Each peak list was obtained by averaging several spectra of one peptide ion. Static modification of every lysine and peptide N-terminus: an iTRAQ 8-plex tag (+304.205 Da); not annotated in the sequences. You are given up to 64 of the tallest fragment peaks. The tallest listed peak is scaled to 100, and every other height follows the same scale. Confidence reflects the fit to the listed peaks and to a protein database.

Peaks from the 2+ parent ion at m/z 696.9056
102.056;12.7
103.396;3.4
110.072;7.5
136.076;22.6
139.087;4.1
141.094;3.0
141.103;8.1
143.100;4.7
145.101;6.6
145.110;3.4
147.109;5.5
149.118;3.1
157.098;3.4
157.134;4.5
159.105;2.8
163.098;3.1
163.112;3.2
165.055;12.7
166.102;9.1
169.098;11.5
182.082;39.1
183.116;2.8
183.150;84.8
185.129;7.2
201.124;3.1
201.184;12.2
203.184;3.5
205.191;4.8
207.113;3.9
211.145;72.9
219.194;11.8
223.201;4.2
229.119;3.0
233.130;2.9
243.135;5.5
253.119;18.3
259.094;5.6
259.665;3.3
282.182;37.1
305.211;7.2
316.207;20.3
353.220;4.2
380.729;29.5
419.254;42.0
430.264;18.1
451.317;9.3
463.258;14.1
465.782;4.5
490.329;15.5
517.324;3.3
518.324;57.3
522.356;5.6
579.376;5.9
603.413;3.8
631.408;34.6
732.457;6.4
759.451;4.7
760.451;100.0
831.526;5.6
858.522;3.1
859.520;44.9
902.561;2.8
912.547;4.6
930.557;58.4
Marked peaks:
182.08 → y1
253.12 → y2
463.26 → y4
419.25 → b1
518.32 → b2
631.41 → b3
760.45 → b4
859.52 → b5
930.56 → b6
912.55 → b6-H2O
490.33 → a2
603.41 → a3
732.46 → a4
831.53 → a5
902.56 → a6
141.10 → int(AP-CO)
157.13 → int(LA-CO)
169.10 → int(AP)
183.15 → int(PL-CO)
185.13 → int(LA)
201.12 → int(EV-CO)
211.15 → int(PL)
229.12 → int(EV)
243.14 → int(IE)
282.18 → int(APL)
353.22 → int(APLA)
102.06 → Imm-E
136.08 → Imm-Y
305.21 → tag ion
Call: NVIEVAPLAY (0.99)
Modifications: only the fixed ones
Backbone bonds with an ion: 8 of 9
Protein's organism: Escherichia coli

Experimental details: The sample originates from Escherichia coli. Fragmentation used: HCD.